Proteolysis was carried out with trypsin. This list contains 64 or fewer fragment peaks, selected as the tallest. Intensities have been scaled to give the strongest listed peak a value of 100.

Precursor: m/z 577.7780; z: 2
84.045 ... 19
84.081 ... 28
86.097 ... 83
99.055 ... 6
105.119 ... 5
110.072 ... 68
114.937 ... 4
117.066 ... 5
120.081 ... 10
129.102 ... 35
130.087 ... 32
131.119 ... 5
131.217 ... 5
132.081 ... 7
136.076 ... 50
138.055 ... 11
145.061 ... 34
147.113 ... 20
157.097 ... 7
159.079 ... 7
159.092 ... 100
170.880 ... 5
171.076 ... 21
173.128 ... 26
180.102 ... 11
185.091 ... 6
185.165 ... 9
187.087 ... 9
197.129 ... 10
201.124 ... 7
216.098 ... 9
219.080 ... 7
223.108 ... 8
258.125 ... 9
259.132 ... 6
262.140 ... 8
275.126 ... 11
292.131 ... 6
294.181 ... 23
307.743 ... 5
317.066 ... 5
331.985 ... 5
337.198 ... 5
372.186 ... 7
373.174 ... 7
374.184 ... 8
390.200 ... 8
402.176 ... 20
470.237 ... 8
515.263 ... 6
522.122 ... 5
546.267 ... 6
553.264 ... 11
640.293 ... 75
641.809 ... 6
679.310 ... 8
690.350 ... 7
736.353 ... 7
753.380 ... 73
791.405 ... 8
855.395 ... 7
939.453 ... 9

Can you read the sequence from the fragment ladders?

For the precursor at m/z 577.7780 in charge state 2+, the neutral mass is 1153.541 Da.

y ions in order from the C-terminus, measured from water plus a proton (19.018):
y1 147.113: +128.095 = K
y2 262.140: +115.027 = D
y3 390.200: +128.060 = Q
y4 553.264: +163.064 = Y
y5 640.293: +87.029 = S
y6 753.380: +113.087 = L/I
y7 939.453: +186.073 = W
Taking the last y ion from MH+ leaves 215.10 = perhaps N + T, or Q + S (order unknown)

In the b series, reading runs from the N-terminus and begins at a proton (1.007):
b2 145.061: +144.054 = perhaps G + S (order unknown)
b3 216.098: +71.037 = A
b4 402.176: +186.078 = W
b5 515.263: +113.087 = L/I

So far the sequence reads {144.054}AWLSYQDK, with masses in place of the unread parts. L stands for leucine or isoleucine, which have the same mass.

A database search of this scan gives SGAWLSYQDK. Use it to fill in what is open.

SG weighs 144.053, for the gap of 144.054.
The whole peptide comes to 1153.540 Da, against 1153.541 measured.

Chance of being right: 99%
Interpreted peaks: 84.045: immonium Q-NH3, 84.081: immonium K-NH3, 86.097: immonium L/I, 117.066: a2, 129.102: y1-H2O, 130.087: y1-NH3, 136.076: immonium Y, 145.061: b2, 147.113: y1, 159.092: immonium W, 173.128: int(LS-CO), 201.124: int(LS), 216.098: b3, 258.125: int(AW), 262.140: y2, 292.131: int(YQ), 372.186: y3-H2O, 373.174: y3-NH3, 374.184: a4, 390.200: y3, 402.176: b4, 470.237: y7^2+, 515.263: b5, 553.264: y4, 640.293: y5, 736.353: y6-NH3, 753.380: y6, 939.453: y7